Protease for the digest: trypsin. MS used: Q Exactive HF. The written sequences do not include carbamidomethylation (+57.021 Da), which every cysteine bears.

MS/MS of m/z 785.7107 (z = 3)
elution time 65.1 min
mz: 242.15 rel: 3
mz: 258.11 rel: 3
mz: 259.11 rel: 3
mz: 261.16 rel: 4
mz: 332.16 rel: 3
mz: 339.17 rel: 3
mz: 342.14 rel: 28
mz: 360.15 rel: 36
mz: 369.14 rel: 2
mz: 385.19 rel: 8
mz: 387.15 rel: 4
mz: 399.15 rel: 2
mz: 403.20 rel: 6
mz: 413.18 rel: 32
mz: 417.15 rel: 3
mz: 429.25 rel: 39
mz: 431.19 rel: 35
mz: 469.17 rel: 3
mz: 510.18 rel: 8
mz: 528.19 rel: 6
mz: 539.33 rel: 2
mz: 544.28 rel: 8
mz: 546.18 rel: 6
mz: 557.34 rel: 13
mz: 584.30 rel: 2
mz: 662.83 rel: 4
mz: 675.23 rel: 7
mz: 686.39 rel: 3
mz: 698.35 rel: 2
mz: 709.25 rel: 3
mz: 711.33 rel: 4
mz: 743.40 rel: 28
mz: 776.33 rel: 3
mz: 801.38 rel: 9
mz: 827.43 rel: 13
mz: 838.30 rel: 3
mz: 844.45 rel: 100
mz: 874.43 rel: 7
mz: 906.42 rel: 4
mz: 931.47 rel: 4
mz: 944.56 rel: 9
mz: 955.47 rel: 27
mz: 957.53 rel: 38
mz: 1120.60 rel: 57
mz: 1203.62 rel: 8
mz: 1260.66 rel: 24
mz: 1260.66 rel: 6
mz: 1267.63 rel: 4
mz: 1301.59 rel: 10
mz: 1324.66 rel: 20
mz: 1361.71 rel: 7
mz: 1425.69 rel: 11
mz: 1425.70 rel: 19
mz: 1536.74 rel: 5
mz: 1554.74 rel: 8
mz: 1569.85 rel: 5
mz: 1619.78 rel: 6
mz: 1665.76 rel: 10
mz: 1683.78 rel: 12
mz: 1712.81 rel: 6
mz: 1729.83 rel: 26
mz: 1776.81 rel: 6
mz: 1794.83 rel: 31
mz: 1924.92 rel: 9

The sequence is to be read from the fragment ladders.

Precursor record: m/z 785.7107 | charge 3+ | neutral mass 2354.110 Da.

y ladder from the C-terminus, baseline water + proton = 19.018:
y2 261.16: +242.14 = a gap that may be E + L/I, or K + N (this step gives no order)
y4 429.25: +168.09 = a gap that may be A + P (this step gives no order)
y5 557.34: +128.09 = K
y6 686.39: +129.05 = E
y7 743.40: +57.01 = G
y8 844.45: +101.05 = T
y9 957.53: +113.08 = L/I
y10 1120.60: +163.07 = Y
y11 1267.63: +147.03 = M(+15.99)
y12 1324.66: +57.03 = G
y13 1425.70: +101.04 = T
y14 1554.74: +129.04 = E
y15 1683.78: +129.04 = E
y17 1924.92: +241.14 = a gap that may be L/I + Q (this step gives no order)
Whole peptide (MH+) minus the last y ion: 430.20 = residues not identified by this step

b-ion ladder, read starting at the N-terminus, from a single proton (1.007):
b2 259.11: +258.10 = a mass that would fit E + E
b3 360.15: +101.04 = T
b4 431.19: +71.04 = A
b5 544.28: +113.09 = L/I
b7 801.38: +257.10 = a gap that may be A + W, or C(+57.02) + P, or E + Q (this step gives no order)

Joining the ladders at b 544.28 and y 1683.78: 128.06 = Q

These steps get as far as <gap 258.10>TALQEETGM(+15.99)YLTGEK<gap 168.09><gap 242.14>, leaving the gaps open. L stands for leucine or isoleucine, which have the same mass.

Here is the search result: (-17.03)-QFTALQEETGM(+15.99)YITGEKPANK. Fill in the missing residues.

Gap 258.10 -> (-17.03)-QF (258.100)
Gap 168.09 -> PA (168.090)
Gap 242.14 -> NK (242.138)
Whole peptide: calculated 2354.110 Da, measured 2354.110.

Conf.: confident
Fragment matches: internal-LQ 242.15 | internal-QE 258.11 | b2 259.11 | y2 261.16 | a3 332.16 | b3-H2O 342.14 | b3 360.15 | a4 403.20 | b4-H2O 413.18 | y4 429.25 | b4 431.19 | internal-TGM(+15.99)Y 469.17 | b5 544.28 | y5 557.34 | y12²⁺ 662.83 | y6 686.39 | y7 743.40 | b7 801.38 | y8-NH3 827.43 | y8 844.45 | y16-CH4SO²⁺ 874.43 | y16²⁺ 906.42 | y9 957.53 | y10 1120.60 | y12-CH4SO 1260.66 | y11 1267.63 | y12 1324.66 | y13-CH4SO 1361.71 | y13 1425.70 | y14-H2O 1536.74 | y14 1554.74 | y15-CH4SO 1619.78 | y15-H2O 1665.76 | y15 1683.78 | y16-NH3 1794.83 | y17 1924.92